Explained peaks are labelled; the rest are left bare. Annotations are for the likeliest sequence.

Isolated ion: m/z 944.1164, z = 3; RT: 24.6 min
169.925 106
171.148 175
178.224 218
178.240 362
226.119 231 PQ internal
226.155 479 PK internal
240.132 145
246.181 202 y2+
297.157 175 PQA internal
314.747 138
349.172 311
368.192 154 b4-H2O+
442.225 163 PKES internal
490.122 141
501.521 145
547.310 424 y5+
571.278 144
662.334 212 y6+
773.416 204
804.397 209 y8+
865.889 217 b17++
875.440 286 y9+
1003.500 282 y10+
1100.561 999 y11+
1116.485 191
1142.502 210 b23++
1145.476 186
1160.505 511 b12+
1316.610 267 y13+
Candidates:
1. KAEGAGTEEEGTPKESEPQAAADATEVK, probable, 90%
Mods: none
Mass error: +4.3 ppm
Cleavages seen: 9 of 27
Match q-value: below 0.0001
Source protein: Brain acid soluble protein 1 (Basp1, Q91XV3)
Protein positions: 25-52
Residues the ladder does not order: K1-T12, P13-E15, S16-E17, A24-E26, V27-K28

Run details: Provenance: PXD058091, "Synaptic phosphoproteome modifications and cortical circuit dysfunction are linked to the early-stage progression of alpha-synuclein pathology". The sample was obtained from Mus musculus. Recorded for this sample: strain: C57; material: sensorimotor cortex homogenate; treatment: monomeric alpha-synuclein (control); time: 3 months post-injection; extract: phosphopeptide enrichment (PolyMAC). Proteins were subjected to digestion with trypsin. Instrument used: Orbitrap Fusion Lumos. Fragmentation used: HCD.